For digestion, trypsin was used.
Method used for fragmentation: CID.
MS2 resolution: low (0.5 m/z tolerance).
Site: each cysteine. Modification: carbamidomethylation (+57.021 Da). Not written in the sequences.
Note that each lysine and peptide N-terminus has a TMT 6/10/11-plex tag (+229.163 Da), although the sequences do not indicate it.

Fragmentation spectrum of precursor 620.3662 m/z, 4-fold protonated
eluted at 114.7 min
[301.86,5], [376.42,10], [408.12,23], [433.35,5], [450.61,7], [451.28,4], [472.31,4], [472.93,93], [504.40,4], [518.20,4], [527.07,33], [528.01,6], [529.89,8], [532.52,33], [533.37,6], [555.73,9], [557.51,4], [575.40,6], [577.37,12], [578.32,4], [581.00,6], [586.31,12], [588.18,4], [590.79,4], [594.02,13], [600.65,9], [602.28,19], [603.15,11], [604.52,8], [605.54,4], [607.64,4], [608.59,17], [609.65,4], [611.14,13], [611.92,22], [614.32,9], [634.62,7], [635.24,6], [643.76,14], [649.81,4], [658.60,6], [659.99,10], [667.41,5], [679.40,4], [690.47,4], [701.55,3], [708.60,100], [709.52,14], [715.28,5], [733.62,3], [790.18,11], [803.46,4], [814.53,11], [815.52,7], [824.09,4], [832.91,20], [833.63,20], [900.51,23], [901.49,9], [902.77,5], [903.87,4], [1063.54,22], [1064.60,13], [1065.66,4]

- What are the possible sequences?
  ISFPPEYPFKPPMIK
Est. probability: 0.99

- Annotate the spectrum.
  376.42: y1 | 814.53: y5 | 586.31: y6 2+ | 659.99: y7 2+ | 708.60: y8 2+ | 472.93: y8 3+ | 790.18: y9 2+ | 527.07: y9 3+ | 577.37: b3 | 900.51: b6 | 1063.54: b7 | 532.52: b7 2+ | 581.00: b8 2+ | 832.91: b10 2+ | 472.31: y2-NH3 | 578.32: b3 iso1 | 815.52: y5 iso1 | 901.49: b6 iso1 | 1064.60: b7 iso1

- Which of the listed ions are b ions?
  b3, b6, b7, b8 and b10.